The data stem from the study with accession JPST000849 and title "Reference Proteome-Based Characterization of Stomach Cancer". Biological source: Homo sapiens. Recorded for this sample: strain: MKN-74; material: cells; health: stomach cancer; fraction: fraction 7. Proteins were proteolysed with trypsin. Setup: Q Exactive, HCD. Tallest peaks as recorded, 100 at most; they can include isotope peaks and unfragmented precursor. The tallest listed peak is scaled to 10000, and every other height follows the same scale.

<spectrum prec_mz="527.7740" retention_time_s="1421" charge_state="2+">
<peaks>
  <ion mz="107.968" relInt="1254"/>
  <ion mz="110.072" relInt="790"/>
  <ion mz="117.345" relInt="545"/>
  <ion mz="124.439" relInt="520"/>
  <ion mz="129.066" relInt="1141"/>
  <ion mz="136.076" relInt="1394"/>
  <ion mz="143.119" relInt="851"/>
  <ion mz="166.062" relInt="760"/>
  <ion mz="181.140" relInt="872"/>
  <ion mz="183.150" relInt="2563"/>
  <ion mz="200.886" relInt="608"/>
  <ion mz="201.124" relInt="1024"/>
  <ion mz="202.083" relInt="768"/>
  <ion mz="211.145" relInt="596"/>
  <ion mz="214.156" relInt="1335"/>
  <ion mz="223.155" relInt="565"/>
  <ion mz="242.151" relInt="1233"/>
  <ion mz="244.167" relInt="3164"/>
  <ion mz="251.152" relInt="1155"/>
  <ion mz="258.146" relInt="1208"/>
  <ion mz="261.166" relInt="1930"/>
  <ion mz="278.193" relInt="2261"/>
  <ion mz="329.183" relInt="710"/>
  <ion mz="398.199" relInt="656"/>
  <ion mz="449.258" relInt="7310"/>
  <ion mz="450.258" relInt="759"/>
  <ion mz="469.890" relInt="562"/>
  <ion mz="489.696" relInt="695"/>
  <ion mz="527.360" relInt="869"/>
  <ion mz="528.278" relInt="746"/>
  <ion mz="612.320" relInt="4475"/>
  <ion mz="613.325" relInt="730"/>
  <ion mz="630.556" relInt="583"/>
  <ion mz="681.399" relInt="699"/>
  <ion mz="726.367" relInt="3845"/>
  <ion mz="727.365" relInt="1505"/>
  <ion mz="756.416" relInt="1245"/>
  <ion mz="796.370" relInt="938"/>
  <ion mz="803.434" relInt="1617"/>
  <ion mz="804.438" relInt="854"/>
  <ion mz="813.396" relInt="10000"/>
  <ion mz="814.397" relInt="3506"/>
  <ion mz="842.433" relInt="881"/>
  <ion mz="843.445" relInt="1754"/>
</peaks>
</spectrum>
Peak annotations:
  181.140 y1 +R(+6.02)
  278.193 y2 +P
  449.258 y4 +GN
  612.320 y5 +Y
  726.367 y6 +N
  813.396 y7 +S
  129.066 b2 +AG
  242.151 b3 +L
  329.183 b4 +S
  261.166 y2-NH3
  796.370 y7-NH3
  398.199 y7-H2O++
  214.156 a3
  201.124 int. LS
  202.083 int. SN
  258.146 int. GLS
  136.076 Y immonium
  450.258 y4 M+1
  613.325 y5 M+1
  727.365 y6 M+1
  814.397 y7 M+1
Ranking:
* AGLSNYGNPR(+6.02) (confident, 99%)
Formula: C38[13C]6H69N15O15
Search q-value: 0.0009
Protein's organism: Homo sapiens
Stretches of unproven order: A1-G2, G7-N8